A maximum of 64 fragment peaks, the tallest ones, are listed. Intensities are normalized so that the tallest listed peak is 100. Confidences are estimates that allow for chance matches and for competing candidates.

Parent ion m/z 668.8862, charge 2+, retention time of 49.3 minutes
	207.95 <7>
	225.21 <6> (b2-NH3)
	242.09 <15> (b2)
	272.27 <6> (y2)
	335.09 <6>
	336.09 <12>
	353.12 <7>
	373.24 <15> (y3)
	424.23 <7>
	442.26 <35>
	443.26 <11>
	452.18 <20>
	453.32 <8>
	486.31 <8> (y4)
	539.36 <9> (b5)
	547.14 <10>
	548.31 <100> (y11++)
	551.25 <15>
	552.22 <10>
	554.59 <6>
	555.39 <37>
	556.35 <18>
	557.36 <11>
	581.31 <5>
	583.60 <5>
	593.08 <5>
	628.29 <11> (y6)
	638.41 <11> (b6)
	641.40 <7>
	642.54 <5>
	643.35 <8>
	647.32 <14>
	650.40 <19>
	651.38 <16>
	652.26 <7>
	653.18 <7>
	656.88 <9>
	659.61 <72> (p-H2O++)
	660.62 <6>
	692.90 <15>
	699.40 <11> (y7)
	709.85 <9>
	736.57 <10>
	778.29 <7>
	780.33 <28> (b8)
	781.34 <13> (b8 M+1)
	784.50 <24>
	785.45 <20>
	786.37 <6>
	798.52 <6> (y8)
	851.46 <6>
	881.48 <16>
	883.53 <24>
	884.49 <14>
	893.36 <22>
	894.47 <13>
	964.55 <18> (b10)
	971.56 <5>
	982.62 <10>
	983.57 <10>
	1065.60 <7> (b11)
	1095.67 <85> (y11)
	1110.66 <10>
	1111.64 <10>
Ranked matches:
1) IQPEAVAAAITPR: 99%
Elemental formula: C59H101N17O18
Theoretical neutral mass: 1335.7510 Da
Intensity explained: 43%
Bond coverage: 8 of 12
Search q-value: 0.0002
Neutral mass: 1335.758 Da

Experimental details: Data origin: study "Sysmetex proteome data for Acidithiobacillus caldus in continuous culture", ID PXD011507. The sample was prepared from Acidithiobacillus caldus. Experimental condition: strain: DSM 8584; genome: GCF_000175575.2; setting: axenic continuous culture, 38 °C; medium: Mackintosh basal salt medium with 5 mM potassium tetrathionate, pH 2.0. Protein cleavage by trypsin. Fragment spectra were generated by CID and measured on LTQ Orbitrap Elite. Fragment masses are of low resolution, good to about 0.5 m/z.